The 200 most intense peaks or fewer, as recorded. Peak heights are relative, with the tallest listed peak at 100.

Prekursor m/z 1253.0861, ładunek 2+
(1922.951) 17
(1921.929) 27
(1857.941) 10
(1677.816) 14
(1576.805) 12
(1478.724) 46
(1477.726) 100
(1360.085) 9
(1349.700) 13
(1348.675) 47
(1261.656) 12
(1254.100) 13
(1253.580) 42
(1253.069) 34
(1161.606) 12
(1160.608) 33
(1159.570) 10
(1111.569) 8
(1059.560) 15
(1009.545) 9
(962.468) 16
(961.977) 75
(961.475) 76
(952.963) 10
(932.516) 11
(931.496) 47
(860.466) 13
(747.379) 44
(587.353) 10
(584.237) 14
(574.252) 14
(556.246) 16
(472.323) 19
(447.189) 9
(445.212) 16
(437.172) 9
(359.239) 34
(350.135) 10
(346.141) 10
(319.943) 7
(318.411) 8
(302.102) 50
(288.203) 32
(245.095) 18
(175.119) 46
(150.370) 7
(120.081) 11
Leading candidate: FSYGEPM(+15.99)TVESTTQALC(+57.02)DLALR (confident, 99%)
Chemical formula: C107H169N27O38S2; Theoretical neutral mass: 2504.1563 Da; Precursor neutral mass: 2504.158 Da; Residues whose order the peaks leave open: F1-E5, P6-T8
Assignments:
y1	175.12
y2	288.20
y3	359.24
y4	472.32
y5	587.35
y6	747.38
y7	860.47
y8	931.50
y9	1059.56
y10	1160.61
y11	1261.66
y12	1348.68
y13	1477.73
y14	1576.81
y17	1921.93
y17 2+	961.48
b5	584.24
y17-CH4SO	1857.94
y17-NH3 2+	952.96
internal PM(+15.99)	245.10
internal PM(+15.99)T	346.14
internal YGE	350.14
internal PM(+15.99)TV	445.21
internal YGEP	447.19
internal PM(+15.99)TVE	574.25
F immonium	120.08
y17 2+ M+1	961.98
y10 M+1	1161.61
y13 M+1	1478.72

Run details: The specimen is from Arabidopsis thaliana. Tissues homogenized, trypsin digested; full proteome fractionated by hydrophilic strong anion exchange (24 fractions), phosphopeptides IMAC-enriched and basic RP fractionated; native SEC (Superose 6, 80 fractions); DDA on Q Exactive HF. For digestion, trypsin was used. MS2 spectra: HCD, acquired on Q Exactive HF.